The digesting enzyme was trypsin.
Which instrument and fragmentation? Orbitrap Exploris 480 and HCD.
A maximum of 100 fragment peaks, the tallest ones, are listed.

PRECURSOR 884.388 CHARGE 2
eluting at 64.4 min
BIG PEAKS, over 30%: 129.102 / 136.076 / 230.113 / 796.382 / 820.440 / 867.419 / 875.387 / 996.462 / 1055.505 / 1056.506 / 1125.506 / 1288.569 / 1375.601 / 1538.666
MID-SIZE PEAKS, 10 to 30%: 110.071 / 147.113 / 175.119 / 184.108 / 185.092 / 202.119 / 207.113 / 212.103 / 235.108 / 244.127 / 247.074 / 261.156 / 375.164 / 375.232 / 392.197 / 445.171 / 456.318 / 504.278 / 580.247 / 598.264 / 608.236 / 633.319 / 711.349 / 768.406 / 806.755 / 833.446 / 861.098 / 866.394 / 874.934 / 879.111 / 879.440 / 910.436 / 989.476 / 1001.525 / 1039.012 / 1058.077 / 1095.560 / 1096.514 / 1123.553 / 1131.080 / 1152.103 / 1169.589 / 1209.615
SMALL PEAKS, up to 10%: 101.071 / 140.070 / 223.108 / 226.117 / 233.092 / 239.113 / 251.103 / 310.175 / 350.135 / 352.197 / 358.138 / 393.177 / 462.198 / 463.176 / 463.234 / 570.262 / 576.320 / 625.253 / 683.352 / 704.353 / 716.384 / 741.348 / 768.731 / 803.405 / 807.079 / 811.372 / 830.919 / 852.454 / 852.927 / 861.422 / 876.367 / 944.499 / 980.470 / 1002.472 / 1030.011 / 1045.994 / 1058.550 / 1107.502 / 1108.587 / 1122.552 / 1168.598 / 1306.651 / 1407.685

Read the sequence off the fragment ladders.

The precursor m/z of 884.388 at charge 2+ translates to a neutral mass of 1766.761 Da.

Start at 19.018 (water plus a proton) and follow the y series from the C-terminus:
y1 175.119: +156.101 = R
y3 375.232: +200.113 = a gap (could be L/I + S, or T + V, in either order)
y4 504.278: +129.046 = E
y5 633.319: +129.041 = E
y6 796.382: +163.063 = Y
y7 867.419: +71.037 = A
y8 996.462: +129.043 = E
y9 1125.506: +129.044 = E
y10 1288.569: +163.063 = Y
y11 1375.601: +87.032 = S
y12 1538.666: +163.065 = Y
Last y ion to whole peptide (MH+): 229.10 = a gap (could be Q + T, in either order)

In the b series, reading runs from the N-terminus and begins at a proton (1.007):
b2 230.113: +229.106 = a gap (could be Q + T, in either order)
b3 393.177: +163.064 = Y

Putting the steps together: {229.106}YSYEEAYEE{200.113}R. This is not a full sequence.

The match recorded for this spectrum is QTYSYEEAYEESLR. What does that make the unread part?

QT accounts for the 229.106 gap (calc. 229.106).
SL accounts for the 200.113 gap (calc. 200.116).
The whole peptide comes to 1766.764 Da, against 1766.761 measured.

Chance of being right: 99%
Assignments: 101.071 -> a1, 136.076 -> imm(Y), 175.119 -> y1, 202.119 -> a2, 212.103 -> b2-H2O, 223.108 -> int. YS-CO, 230.113 -> b2, 233.092 -> int. YS-H2O, 251.103 -> int. YS, 375.164 -> b3-H2O, 375.232 -> y3, 393.177 -> b3, 462.198 -> b4-H2O, 504.278 -> y4, 633.319 -> y5, 796.382 -> y6, 867.419 -> y7, 875.387 -> precursor-H2O++, 996.462 -> y8, 1107.502 -> y9-H2O, 1125.506 -> y9, 1288.569 -> y10, 1375.601 -> y11, 1538.666 -> y12
Another precursor seems to contribute: AYDSTLNKVNDREVVDGTVIAMNK, 3+, precursor 884.78. Ions: 147.113 -> y1, 235.108 -> b2, 261.156 -> y2, 350.135 -> b3, 392.197 -> y3, 463.234 -> y4, 576.320 -> y5